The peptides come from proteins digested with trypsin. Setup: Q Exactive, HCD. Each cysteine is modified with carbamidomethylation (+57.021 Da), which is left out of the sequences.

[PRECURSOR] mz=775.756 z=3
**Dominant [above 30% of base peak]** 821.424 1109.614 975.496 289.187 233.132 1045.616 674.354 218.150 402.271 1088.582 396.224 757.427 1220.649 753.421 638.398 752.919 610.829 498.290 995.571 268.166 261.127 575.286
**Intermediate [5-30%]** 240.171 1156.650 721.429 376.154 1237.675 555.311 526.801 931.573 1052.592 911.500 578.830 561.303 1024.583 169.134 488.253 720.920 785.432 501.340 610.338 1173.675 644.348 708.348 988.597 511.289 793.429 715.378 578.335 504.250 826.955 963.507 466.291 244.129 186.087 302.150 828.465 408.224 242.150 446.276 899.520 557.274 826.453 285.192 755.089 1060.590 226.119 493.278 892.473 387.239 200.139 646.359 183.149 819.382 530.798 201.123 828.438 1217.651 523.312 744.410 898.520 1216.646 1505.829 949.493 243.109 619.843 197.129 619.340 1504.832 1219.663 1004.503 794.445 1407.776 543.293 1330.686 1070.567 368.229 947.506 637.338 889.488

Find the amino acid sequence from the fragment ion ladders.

Neutral precursor mass: 2324.246 Da, from m/z 775.756 at charge 3+.

y-ion series, C-terminus onward, starting at 19.018 (water plus a proton):
y2 218.150: +199.132 = a gap that could be A + K
y3 289.187: +71.037 = A
y4 402.271: +113.084 = L/I
y5 501.340: +99.069 = V
y6 638.398: +137.058 = H
y7 785.432: +147.034 = M(+15.99)
y8 898.520: +113.088 = L/I
y9 995.571: +97.051 = P
y10 1052.592: +57.021 = G
y11 1109.614: +57.022 = G
y12 1237.675: +128.061 = Q
y14 1407.776: +170.101 = a gap that could be A + V, or G + L/I
y15 1504.832: +97.056 = P
Whole peptide (MH+) minus the last y ion: 820.42 = a stretch that the mass alone does not identify

Reading the b ions from the N-terminus, with a proton (1.007) as the start:
b2 261.127: +260.120 = a gap that could be L/I + M(+15.99), or P + Y
b3 376.154: +115.027 = D
b4 504.250: +128.096 = K
b5 575.286: +71.036 = A
b6 674.354: +99.068 = V
b7 821.424: +147.070 = F
b9 975.496: +154.072 = a gap that could be G + P
b10 1088.582: +113.086 = L/I
b11 1216.646: +128.064 = Q
b(n) 1330.686: +114.040 = a gap consistent with N, or G + G

Across the two ladders, b 975.496 to the complement of y 1407.776: 57.01 = G

Sequence with mass gaps: {260.120}DKAVFPGLQGGPLM(+15.99)HVLA{199.132}. Leu and Ile weigh the same, so both are written L.

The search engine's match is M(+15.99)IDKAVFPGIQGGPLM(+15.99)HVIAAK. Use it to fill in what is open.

260.120 Da is M(+15.99)I, whose residues add up to 260.119.
199.132 Da is AK, whose residues add up to 199.132.
The whole peptide comes to 2324.238 Da, against 2324.246 measured.

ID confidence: almost certain
Marked peaks: 821.424 = b7, 1109.614 = y11, 975.496 = b9, 289.187 = y3, 233.132 = a2, 1045.616 = y11-CH4SO, 674.354 = b6, 218.150 = y2, 402.271 = y4, 1088.582 = b10, 396.224 = int. PGIQ, 757.427 = b7-CH4SO, 1220.649 = y12-NH3, 753.421 = y15++ isotope, 638.398 = y6, 752.919 = y15++, 610.829 = y12-NH3++, 498.290 = y9++, 995.571 = y9, 268.166 = int. PGI, 261.127 = b2, 575.286 = b5, 376.154 = b3, 1237.675 = y12, 555.311 = y11++, 526.801 = y10++, 931.573 = y9-CH4SO, 1052.592 = y10, 911.500 = y18++, 1024.583 = b10-CH4SO, 488.253 = b9++, 720.920 = y15-CH4SO++, 785.432 = y7, 501.340 = y5, 1173.675 = y12-CH4SO, 988.597 = y10-CH4SO, 511.289 = b5-CH4SO, 793.429 = a7, 504.250 = b4, 826.955 = y16++ isotope, 466.291 = y9-CH4SO++, 244.129 = int. DK, 186.087 = int. QG, 302.150 = int. FPG, 242.150 = int. IQ, 446.276 = int. KAVF, 557.274 = b5-H2O, 826.453 = y16++, 1060.590 = a10, 200.139 = y2-H2O, 646.359 = a6, 201.123 = y2-NH3, 1217.651 = b11 isotope, 523.312 = y11-CH4SO++, 744.410 = y15-NH3++, 898.520 = y8, 1216.646 = b11, 1505.829 = y15 isotope, 243.109 = int. QGG, 619.843 = y12++ isotope, 197.129 = b2-CH4SO, 619.340 = y12++, 1504.832 = y15, 1407.776 = y14, 1330.686 = b13, 1070.567 = b10-H2O, 947.506 = a9, 637.338 = b12++